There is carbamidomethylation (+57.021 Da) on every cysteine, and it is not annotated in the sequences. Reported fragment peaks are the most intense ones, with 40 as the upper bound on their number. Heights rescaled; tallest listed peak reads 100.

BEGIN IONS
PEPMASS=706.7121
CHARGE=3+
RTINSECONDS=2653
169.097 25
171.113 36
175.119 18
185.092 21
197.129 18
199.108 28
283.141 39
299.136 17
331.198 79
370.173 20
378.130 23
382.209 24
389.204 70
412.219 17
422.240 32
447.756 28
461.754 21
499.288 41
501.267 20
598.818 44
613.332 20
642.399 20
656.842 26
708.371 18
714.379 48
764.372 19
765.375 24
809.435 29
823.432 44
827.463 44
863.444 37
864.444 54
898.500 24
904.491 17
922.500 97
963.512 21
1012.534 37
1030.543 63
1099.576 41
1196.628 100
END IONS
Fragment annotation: y12 (1196.628), b10 (922.500), y3 (331.198), y7 (714.379), y12(2+) (598.818), y8 (827.463), b9 (823.432), y11 (1099.576), y5 (499.288), NPA internal (283.141), a2 (171.113), PPGAV internal (422.240), y17(2+) (809.435), b2 (199.108), PA internal (169.097), y9 (898.500), PS internal (185.092), b10(2+) (461.754), PSNA internal (370.173), b5 (501.267), y6 (613.332), VP internal (197.129), PSN internal (299.136), b10-H2O (904.491), b9(2+) (412.219)
Possible identities:
* PTSSKPPGAVPSNALTNPAPSK, probability 0.99
Modifications: none
Formula: C92H152N26O31
Theoretical neutral mass: 2117.1117 Da
Mass error: +1.3 ppm
Matched intensity: 66%
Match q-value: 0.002
Organism: Homo sapiens
Neutral mass: 2117.114 Da
Cleavage: one end was not made by the enzyme
Stretches of unproven order: P1-T2, S3-K5, P6-A9, S12-N13, P18-A19, P20-K22

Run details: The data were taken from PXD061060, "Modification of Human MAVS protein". Species: Homo sapiens. The study maps succination sites on the human MAVS protein. MAVS was expressed in HEK293 cells, immunoprecipitated, gel-purified and digested with trypsin for LC-MS/MS identification of modified residues. Conditions of this sample: strain: HEK293; material: immunoprecipitated MAVS protein gel band; genotype: MAVS overexpression (plasmid transfection); time: 24 h after transfection; extract: MAVS immunoprecipitation, in-gel trypsin digest. The digest was prepared with trypsin. Mass spectrometer: Orbitrap Exploris 480. Fragmentation method: HCD.